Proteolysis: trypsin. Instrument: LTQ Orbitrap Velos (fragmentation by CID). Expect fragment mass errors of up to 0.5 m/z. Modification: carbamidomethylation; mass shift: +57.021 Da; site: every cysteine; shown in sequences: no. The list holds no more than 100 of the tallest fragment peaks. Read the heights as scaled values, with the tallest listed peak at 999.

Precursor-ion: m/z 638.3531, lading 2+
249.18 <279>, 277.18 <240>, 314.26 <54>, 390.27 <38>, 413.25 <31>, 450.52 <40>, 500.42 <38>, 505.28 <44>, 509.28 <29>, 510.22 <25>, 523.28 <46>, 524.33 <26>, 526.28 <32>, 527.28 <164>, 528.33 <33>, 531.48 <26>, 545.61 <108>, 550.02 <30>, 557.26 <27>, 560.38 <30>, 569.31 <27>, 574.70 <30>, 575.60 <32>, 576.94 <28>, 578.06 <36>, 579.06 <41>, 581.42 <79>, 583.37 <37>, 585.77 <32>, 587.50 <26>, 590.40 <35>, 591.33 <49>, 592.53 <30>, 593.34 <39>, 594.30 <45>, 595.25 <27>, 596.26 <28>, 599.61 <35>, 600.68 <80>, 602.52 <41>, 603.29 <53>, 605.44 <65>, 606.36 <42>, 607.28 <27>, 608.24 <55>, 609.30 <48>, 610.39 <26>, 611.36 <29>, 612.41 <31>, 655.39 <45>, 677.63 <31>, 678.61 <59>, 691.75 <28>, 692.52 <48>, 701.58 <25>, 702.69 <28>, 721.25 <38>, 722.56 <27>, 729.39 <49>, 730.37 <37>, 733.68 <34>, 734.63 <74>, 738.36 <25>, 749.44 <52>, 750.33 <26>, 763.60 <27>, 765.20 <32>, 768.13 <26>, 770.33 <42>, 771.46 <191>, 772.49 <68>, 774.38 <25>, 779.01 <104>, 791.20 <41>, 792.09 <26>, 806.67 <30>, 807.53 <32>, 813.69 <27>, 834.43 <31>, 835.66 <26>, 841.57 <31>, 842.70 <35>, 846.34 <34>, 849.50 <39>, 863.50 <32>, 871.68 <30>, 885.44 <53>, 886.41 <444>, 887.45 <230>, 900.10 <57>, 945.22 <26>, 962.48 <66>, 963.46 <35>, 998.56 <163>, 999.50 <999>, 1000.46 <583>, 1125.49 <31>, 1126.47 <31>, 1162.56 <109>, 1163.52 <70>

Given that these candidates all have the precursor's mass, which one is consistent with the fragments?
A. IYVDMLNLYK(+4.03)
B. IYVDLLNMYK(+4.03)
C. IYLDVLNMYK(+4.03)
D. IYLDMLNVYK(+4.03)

(D)
Matched b and y ion counts: 11 for A, 10 for B, 12 for C and 16 for D.

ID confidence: 0.99
Interpreted peaks: y8 999.50, y8 isotope 1000.46, y7 886.41, a2 249.18, b2 277.18, y7 isotope 887.45, y6 771.46, y4 527.28, y9 1162.56, y9 isotope 1163.52, y6 isotope 772.49, b8 962.48, y2 314.26, b6 749.44, b4 505.28, b3 390.27, b8 isotope 963.46, b7-17 846.34, y4 isotope 528.33, b7 863.50, b9 1125.49, y3 413.25, y4-18 509.28, b6 isotope 750.33